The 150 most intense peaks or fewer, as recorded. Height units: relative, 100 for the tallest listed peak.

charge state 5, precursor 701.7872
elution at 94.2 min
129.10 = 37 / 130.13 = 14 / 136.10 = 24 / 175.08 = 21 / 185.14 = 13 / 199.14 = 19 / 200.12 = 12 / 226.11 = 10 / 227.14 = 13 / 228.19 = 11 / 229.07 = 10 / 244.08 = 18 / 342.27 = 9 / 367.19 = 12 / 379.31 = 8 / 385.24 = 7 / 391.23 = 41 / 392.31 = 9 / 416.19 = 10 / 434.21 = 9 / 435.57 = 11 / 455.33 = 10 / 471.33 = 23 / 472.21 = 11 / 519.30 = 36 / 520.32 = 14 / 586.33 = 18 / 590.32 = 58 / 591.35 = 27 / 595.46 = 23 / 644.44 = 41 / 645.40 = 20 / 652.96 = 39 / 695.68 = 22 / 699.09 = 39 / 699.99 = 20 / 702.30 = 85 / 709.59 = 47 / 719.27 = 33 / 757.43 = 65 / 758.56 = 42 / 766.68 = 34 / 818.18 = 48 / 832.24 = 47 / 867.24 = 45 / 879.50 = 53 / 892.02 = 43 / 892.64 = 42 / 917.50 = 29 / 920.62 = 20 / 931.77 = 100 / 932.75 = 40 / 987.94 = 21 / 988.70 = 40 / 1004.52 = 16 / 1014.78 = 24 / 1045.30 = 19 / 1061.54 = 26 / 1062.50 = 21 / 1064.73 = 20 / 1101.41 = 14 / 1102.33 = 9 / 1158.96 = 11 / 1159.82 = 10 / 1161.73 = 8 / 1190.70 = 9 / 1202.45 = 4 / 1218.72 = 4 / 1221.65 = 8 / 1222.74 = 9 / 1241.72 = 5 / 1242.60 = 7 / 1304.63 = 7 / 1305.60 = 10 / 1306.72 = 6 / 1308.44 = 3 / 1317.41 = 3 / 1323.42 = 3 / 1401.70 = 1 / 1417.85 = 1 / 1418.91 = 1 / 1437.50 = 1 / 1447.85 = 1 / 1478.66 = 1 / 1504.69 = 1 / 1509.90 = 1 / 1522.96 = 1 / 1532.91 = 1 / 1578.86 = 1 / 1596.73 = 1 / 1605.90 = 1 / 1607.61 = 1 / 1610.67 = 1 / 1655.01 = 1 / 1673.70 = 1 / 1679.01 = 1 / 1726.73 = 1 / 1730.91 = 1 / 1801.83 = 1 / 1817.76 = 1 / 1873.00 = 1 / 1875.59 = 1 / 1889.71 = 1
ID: KGFTPLILAATAGHVGVVEILLDKGGDIEAQSER
Confidence: confident, 99%
Mods: none | Elemental formula: C156H258N42O49 | Calculated mass: 3503.8988 Da | Backbone bonds with an ion: 21 of 33 | Observed mass: 3503.900 Da
Peak labels: y1 +R at 175.08 | y3 +SE at 391.23 | y4 +Q at 519.30 | y5 +A at 590.32 | y6 +E at 719.27 | y9 +GDI at 1004.52 | y10 +G at 1061.54 | y11^2 +K at 595.46 | y12 +D at 1304.63 | y12^2 at 652.96 | y13^2 +L at 709.59 | y19^2 at 1014.78 | y26^3 at 879.50 | b4 at 434.21 | b6 +PL at 644.44 | b7 +I at 757.43 | b7^2 at 379.31 | b9^2 +LA at 471.33 | b13 at 1241.72 | b18^2 at 867.24 | b19^2 +E at 931.77 | b20^2 +I at 987.94 | b22^2 +LL at 1101.41 | b23^2 +D at 1158.96 | b24^2 +K at 1222.74 | b27^3 +GGD at 892.02 | b4-18 at 416.19 | y3 iso1 at 392.31 | y4 iso1 at 520.32 | y5 iso1 at 591.35 | b6 iso1 at 645.40 | y10 iso1 at 1062.50

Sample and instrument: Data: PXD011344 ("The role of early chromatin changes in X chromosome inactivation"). The sample derives from Mus musculus. The peptides come from proteins digested with trypsin. MS2 spectra: HCD, acquired on Orbitrap Fusion. MS2 resolution: low (0.5 m/z tolerance).